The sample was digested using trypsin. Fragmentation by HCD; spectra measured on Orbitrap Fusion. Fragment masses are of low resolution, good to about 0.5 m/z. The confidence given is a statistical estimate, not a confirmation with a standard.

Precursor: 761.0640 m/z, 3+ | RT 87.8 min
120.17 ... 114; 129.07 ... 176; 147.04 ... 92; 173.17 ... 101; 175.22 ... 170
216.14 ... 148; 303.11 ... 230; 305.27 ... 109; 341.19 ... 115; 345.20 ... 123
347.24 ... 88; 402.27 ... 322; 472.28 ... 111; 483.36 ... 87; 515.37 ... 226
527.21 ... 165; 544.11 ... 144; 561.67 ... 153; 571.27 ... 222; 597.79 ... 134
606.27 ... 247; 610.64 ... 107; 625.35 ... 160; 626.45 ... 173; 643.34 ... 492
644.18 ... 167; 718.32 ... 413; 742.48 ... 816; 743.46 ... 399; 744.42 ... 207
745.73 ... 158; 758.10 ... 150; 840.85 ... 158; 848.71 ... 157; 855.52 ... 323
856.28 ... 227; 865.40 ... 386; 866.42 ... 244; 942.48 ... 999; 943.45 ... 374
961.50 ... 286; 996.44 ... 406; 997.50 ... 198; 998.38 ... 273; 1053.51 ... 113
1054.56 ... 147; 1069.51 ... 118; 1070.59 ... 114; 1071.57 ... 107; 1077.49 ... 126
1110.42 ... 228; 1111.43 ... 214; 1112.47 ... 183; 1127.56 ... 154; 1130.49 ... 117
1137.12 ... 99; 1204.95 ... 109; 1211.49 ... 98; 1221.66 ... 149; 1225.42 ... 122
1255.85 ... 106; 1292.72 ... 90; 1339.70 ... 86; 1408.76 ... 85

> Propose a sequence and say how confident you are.
ADREVFFMNTQSIVQLVQR - 99%

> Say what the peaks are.
* 175.22 = y1
* 303.11 = y2
* 402.27 = y3
* 515.37 = y4
* 643.34 = y5
* 742.48 = y6
* 855.52 = y7
* 942.48 = y8
* 472.28 = b4
* 571.27 = b5
* 718.32 = b6
* 865.40 = b7
* 996.44 = b8
* 1110.42 = b9
* 1211.49 = b10
* 606.27 = b10(2+)
* 1339.70 = b11
* 625.35 = y5-H2O
* 120.17 = immonium F
* 644.18 = y5 isotope
* 743.46 = y6 isotope
* 866.42 = b7 isotope
* 943.45 = y8 isotope
* 997.50 = b8 isotope

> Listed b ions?
b4, b5, b6, b7, b8, b9, b10 and b11.

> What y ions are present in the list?
y1, y2, y3, y4, y5, y6, y7 and y8.